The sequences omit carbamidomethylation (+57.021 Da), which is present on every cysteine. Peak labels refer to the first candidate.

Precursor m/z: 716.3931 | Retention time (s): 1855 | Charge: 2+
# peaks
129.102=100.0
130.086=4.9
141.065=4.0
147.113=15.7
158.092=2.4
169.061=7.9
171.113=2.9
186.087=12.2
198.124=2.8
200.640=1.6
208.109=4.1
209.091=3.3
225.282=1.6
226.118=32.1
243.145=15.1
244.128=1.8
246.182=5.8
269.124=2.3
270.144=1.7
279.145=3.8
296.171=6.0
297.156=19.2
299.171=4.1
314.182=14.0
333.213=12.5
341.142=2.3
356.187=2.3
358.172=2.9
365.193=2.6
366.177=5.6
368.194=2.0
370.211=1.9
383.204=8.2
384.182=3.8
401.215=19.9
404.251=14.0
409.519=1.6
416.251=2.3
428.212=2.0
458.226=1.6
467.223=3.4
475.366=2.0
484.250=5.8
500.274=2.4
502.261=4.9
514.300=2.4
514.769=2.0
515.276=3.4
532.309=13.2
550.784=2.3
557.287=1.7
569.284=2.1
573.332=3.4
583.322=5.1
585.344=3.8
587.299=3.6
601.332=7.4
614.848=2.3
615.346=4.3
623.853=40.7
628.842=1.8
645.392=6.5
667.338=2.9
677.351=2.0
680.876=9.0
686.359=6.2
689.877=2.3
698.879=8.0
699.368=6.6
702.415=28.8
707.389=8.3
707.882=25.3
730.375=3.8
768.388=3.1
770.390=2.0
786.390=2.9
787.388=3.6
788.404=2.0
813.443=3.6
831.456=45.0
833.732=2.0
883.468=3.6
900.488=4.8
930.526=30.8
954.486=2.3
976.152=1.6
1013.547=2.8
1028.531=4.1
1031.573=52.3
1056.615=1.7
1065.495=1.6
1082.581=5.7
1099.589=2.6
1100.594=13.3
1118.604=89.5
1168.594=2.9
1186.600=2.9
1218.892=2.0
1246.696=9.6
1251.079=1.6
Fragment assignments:
  129.102 y1-H2O
  1118.604 y11
  1031.573 y10
  831.456 y8
  623.853 y12 2+
  930.526 y9
  702.415 y7
  707.882 prec-NH3 2+
  401.215 b4
  297.156 b3-NH3
  147.113 y1
  243.145 internal-NK
  314.182 b3
  404.251 y4
  1100.594 y11-H2O
  532.309 y5
  333.213 y3
  186.087 b2
  1246.696 y12
  680.876 y13 2+
  707.389 prec-H2O 2+
  383.204 b4-H2O
  169.061 b2-NH3
  601.332 b6
  645.392 y6
  296.171 b3-H2O
  246.182 y2
  484.250 b5-H2O
  583.322 b6-H2O
  130.086 y1-NH3
  502.261 b5
  900.488 b9
  615.346 y12-NH3 2+
  299.171 internal-GIQ
  1028.531 b10
  730.375 b7
  384.182 b4-NH3
  813.443 y8-H2O
  787.388 b8
  515.276 y5-NH3
  573.332 a6
  171.113 internal-GI
  1168.594 b12-H2O
  1186.600 b12
  158.092 a2
  514.300 y5-H2O
  416.251 internal-KSTV
  614.848 y12-H2O 2+
  514.769 b10 2+
  428.212 internal-EGIQ
  370.211 internal-GIQA
What it could be:
- ANKSTVEGIQASVK, probability 0.99
Molecular formula: C60H106N18O22 | Mass error: -0.9 ppm | Bonds covered: 13 of 13 | Protein: Vinculin (VCL, P18206) | Position in protein: 653-666 | Protein's organism: Homo sapiens | Neutral mass: 1430.772 Da

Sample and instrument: The material is from Homo sapiens. Which fragmentation method? HCD.